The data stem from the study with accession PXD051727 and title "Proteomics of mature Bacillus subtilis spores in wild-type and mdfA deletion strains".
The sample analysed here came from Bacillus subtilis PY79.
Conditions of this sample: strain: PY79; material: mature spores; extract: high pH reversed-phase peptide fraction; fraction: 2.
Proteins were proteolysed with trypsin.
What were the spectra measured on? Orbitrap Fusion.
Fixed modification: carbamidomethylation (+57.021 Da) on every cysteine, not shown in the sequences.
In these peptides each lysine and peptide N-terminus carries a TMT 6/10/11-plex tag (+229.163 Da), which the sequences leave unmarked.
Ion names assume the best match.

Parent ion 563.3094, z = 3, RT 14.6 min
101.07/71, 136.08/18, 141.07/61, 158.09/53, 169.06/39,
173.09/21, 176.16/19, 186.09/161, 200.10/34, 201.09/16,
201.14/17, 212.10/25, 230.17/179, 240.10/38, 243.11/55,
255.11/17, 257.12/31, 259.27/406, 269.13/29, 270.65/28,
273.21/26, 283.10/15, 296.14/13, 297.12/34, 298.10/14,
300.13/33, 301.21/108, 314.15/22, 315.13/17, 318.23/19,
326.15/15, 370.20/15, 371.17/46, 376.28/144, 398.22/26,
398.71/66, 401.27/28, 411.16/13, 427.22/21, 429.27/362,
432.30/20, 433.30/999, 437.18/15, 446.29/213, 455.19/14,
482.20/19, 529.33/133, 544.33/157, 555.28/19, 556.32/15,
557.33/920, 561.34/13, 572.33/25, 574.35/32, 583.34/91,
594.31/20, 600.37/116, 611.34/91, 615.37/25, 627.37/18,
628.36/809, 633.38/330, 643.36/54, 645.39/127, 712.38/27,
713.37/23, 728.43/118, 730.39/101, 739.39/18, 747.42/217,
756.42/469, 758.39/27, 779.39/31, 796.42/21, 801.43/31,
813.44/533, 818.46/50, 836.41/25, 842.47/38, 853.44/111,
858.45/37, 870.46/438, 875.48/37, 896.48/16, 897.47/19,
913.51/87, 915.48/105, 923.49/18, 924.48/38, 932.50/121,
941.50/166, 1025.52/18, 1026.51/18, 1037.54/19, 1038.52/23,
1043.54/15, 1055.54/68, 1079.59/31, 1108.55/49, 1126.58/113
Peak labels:
y(1) +K 376.28
y(2) +G 433.30
y(4) +AE 633.38
y(5) +N 747.42
y(6) +A 818.46
y(7) +G 875.48
y(8) +G 932.50
b(1) +A 301.21
b(2) +Q 429.27
b(3) +Q 557.33
b(4) +A 628.36
b(5) +Q 756.42
b(6) +G 813.44
b(7) +G 870.46
b(8) +A 941.50
b(9) +N 1055.54
b(10) +A 1126.58
y(3)-H2O 544.33
y(4)-H2O 615.37
y(5)-NH3 730.39
y(6)-NH3 801.43
y(7)-NH3 858.45
y(8)-NH3 915.48
y(9)-NH3 1043.54
b(4)-NH3 611.34
b(5)-NH3 739.39
b(6)-NH3 796.42
b(7)-NH3 853.44
b(8)-H2O 923.49
b(8)-NH3 924.48
b(9)-H2O 1037.54
b(9)-NH3 1038.52
a(1) 273.21
a(2) 401.27
a(3) 529.33
a(4) 600.37
a(5) 728.43
a(7) 842.47
a(8) 913.51
QG-CO internal 158.09
AE-CO internal 173.09
QG internal 186.09
QA internal 200.10
AE internal 201.09
QGG internal 243.11
QQ internal 257.12
NAE-H2O internal 297.12
GGAN internal 300.13
AQGG internal 314.15
NAE internal 315.13
immonium Q 101.07
tag ion 230.17
Peptide: AQQAQGGANAEGK
How sure: 99%
Mods: only the fixed ones; Explained intensity: 80%; Backbone bonds with an ion: 12 of 12; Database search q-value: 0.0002; Organism: Bacillus subtilis